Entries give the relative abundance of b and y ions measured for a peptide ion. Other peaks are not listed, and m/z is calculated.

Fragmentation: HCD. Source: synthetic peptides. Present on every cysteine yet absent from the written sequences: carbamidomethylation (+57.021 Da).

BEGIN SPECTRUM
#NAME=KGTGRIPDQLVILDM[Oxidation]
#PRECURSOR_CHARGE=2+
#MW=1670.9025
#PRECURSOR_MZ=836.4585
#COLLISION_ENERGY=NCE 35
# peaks
166.05 ... 649 y1
186.12 ... 20 b2
281.08 ... 959 y2
394.16 ... 310 y3
413.23 ... 90 b8++
477.26 ... 400 b9++
500.29 ... 140 b5
507.25 ... 90 y4
533.80 ... 999 b10++
583.34 ... 799 b11++
613.38 ... 120 b6
639.88 ... 200 b12++
696.42 ... 30 b13++
753.94 ... 40 b14++
825.46 ... 360 b8
953.52 ... 160 b9
1066.60 ... 230 b10
1165.67 ... 310 b11
1278.75 ... 130 b12
1391.84 ... 20 b13
END SPECTRUM

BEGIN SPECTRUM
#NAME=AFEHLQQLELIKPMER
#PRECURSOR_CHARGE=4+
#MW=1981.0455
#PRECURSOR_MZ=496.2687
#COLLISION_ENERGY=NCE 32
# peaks
175.12 ... 100 y1
219.11 ... 100 b2
266.63 ... 110 y4++
330.68 ... 160 y5++
363.68 ... 50 b6++
387.22 ... 60 y6++
427.71 ... 50 b7++
435.20 ... 30 y3
443.76 ... 180 y7++
484.25 ... 30 b8++
485.21 ... 50 b4
508.28 ... 270 y8++
532.25 ... 999 y4
545.64 ... 290 y13+++
564.83 ... 170 y9++
588.65 ... 180 y14+++
598.30 ... 70 b5
628.86 ... 90 y10++
637.68 ... 340 y15+++
660.35 ... 380 y5
692.88 ... 90 y11++
726.36 ... 120 b6
749.43 ... 230 y12++
773.43 ... 230 y6
774.43 ... 80 b13++
817.96 ... 70 y13++
854.42 ... 110 b7
886.52 ... 100 y7
1015.56 ... 70 y8
1096.54 ... 20 b9
1128.64 ... 20 y9
END SPECTRUM

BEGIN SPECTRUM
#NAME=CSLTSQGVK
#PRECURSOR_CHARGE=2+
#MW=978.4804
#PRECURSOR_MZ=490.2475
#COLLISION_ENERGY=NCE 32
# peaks
147.11 ... 240 y1
246.18 ... 30 y2
248.07 ... 380 b2
303.20 ... 190 y3
361.15 ... 160 b3
431.26 ... 90 y4
518.29 ... 440 y5
619.34 ... 999 y6
732.43 ... 799 y7
819.46 ... 480 y8
END SPECTRUM

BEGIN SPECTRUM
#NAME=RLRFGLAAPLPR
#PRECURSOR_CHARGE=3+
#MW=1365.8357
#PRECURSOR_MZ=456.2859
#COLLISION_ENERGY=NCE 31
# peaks
175.12 ... 833 y1
213.65 ... 166 b3++
241.66 ... 333 y4++
272.17 ... 222 y2
277.18 ... 55 y5++
385.26 ... 111 y3
407.76 ... 111 b7++
443.27 ... 444 b8++
482.31 ... 999 y4
491.80 ... 278 b9++
548.34 ... 721 b10++
553.35 ... 222 y5
596.87 ... 55 b11++
605.87 ... 222 y11++
624.38 ... 222 y6
END SPECTRUM

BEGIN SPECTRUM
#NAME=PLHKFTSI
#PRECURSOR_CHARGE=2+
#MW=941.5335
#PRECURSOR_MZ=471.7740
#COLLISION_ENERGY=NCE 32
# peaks
110.07 ... 549 immonium H
132.10 ... 490 y1
211.14 ... 360 b2
219.13 ... 519 y2
312.19 ... 30 b5++
320.18 ... 60 y3
348.20 ... 470 b3
362.71 ... 100 b6++
366.71 ... 609 y6++
406.23 ... 230 b7++
423.25 ... 250 y7++
467.25 ... 30 y4
476.30 ... 130 b4
595.34 ... 420 y5
623.37 ... 140 b5
724.41 ... 130 b6
732.40 ... 999 y6
811.45 ... 140 b7
845.49 ... 260 y7
END SPECTRUM

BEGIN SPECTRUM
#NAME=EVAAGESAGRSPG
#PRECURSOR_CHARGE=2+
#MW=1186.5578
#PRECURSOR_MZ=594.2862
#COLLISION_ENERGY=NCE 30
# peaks
173.09 ... 420 y2
260.12 ... 60 y3
300.16 ... 549 b3
371.19 ... 160 b4
416.23 ... 30 y4
428.21 ... 50 b5
444.71 ... 20 y10++
473.25 ... 270 y5
544.28 ... 240 y6
557.26 ... 60 b6
631.32 ... 619 y7
760.36 ... 190 y8
817.38 ... 999 y9
888.42 ... 839 y10
928.45 ... 70 b10
1015.48 ... 100 b11
END SPECTRUM